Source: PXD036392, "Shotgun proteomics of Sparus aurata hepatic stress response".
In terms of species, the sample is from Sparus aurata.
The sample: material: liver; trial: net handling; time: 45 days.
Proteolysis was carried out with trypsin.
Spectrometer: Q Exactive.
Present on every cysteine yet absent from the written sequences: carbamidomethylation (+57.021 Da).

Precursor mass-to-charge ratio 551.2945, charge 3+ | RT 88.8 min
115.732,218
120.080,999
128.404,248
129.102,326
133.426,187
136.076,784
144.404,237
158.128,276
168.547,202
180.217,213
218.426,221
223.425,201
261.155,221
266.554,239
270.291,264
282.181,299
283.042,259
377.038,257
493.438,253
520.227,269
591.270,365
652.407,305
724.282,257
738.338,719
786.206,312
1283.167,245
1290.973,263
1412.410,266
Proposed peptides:
  EKPLALYVFSQDNK - very likely, 90%
Modified residues: none
Molecular formula: C76H118N18O23
Calculated monoisotopic mass: 1650.8617 Da
Error: -0.0 ppm
Explained intensity: 45%
Bonds covered: 4 of 13
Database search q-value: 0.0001
Protein: Aldehyde dehydrogenase (aldh3a2b, A0A671W9Z7)
Residues: 359-372
Measured neutral mass: 1650.862 Da
Interpreted peaks:
261.155  y2
591.270  y5
738.338  y6
652.407  b6
129.102  y1-H2O
282.181  int(PLA)
120.080  imm(F)
136.076  imm(Y)